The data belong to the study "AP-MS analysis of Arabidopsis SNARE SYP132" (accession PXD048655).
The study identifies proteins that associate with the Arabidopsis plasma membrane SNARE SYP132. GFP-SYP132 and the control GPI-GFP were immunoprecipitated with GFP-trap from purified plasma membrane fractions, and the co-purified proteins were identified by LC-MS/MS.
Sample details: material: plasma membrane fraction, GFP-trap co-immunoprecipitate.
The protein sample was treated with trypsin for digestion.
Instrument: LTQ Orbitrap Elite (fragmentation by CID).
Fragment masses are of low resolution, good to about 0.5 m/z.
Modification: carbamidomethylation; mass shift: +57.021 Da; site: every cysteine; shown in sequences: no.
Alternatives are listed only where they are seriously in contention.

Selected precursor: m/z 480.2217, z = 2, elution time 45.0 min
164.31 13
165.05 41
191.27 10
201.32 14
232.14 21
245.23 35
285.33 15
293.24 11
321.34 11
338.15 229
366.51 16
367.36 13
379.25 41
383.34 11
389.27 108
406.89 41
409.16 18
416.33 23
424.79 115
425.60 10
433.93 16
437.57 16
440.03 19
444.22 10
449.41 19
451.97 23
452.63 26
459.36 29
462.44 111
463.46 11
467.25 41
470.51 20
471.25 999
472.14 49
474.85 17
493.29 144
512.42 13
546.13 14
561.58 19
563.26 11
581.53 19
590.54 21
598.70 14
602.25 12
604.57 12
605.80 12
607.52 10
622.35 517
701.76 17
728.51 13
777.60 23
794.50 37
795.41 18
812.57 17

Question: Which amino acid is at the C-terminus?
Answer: Arginine, R.

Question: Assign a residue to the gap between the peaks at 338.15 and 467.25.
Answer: For a gap of 129.10, the match is glutamate (E), with residue mass 129.04.

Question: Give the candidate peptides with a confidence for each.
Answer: FW(+3.99)ENFGR
Conf.: probable

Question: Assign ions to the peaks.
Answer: 232.14 [y(2)] | 379.25 [y(3)] | 493.29 [y(4)] | 622.35 [y(5)] | 406.89 [y(6)++] | 338.15 [b(2)] | 467.25 [b(3)] | 794.50 [y(6)-H2O] | 471.25 [p-H2O++]